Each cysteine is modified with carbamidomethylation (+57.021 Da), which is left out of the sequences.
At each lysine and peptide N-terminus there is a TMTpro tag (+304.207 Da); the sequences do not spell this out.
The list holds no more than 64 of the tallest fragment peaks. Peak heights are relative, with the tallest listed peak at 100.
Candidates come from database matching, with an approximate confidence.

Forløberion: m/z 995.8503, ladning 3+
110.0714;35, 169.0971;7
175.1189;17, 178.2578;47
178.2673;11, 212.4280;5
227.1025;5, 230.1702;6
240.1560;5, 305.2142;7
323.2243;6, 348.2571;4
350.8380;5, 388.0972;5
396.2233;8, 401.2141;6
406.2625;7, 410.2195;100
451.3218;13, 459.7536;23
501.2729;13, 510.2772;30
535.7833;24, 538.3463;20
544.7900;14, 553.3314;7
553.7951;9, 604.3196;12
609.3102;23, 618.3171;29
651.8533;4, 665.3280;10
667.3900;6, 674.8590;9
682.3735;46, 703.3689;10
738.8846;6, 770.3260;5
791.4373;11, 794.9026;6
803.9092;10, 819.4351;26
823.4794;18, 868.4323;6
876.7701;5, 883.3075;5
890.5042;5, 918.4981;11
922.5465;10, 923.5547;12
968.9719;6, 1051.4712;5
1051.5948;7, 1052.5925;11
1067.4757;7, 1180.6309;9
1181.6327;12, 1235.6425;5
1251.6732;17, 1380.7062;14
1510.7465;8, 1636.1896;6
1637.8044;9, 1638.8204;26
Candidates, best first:
* TFEHVTSEIGAEEAEEVGVEHLLR (0.90)
Monoisotopic mass: 2984.5052 Da; Mass error: +8.0 ppm; Bond coverage: 20 of 23; From protein: 26S proteasome non-ATPase regulatory subunit 7 (Psmd7, P26516); Measured neutral mass: 2984.529 Da; Order not fixed by the main ion series: G18-V19, H21-L23
Peak identities: {"110.0714": "imm H", "175.1189": "y1", "305.2142": "tag ion", "401.2141": "b4-H2O 2+", "406.2625": "b1", "410.2195": "b4 2+", "459.7536": "b5 2+", "501.2729": "b6-H2O 2+", "510.2772": "b6 2+", "538.3463": "y4", "544.7900": "b7-H2O 2+", "553.3314": "b2", "553.7951": "b7 2+", "609.3102": "b8-H2O 2+", "618.3171": "b8 2+", "667.3900": "y5", "674.8590": "b9 2+", "682.3735": "b3", "703.3689": "b10 2+", "738.8846": "b11 2+", "791.4373": "a4", "819.4351": "b4", "823.4794": "y7", "890.5042": "a5", "918.4981": "b5", "922.5465": "y8", "1051.5948": "y9", "1180.6309": "y10", "1181.6327": "y10 13C", "1251.6732": "y11", "1380.7062": "y12", "1637.8044": "y15"}

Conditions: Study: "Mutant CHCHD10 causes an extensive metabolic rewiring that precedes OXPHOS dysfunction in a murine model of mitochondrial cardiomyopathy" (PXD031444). Taxon: Mus musculus. Recorded for this sample: material: heart. Proteolysis was carried out with trypsin. Instrument = Orbitrap Fusion Lumos; fragmentation = HCD.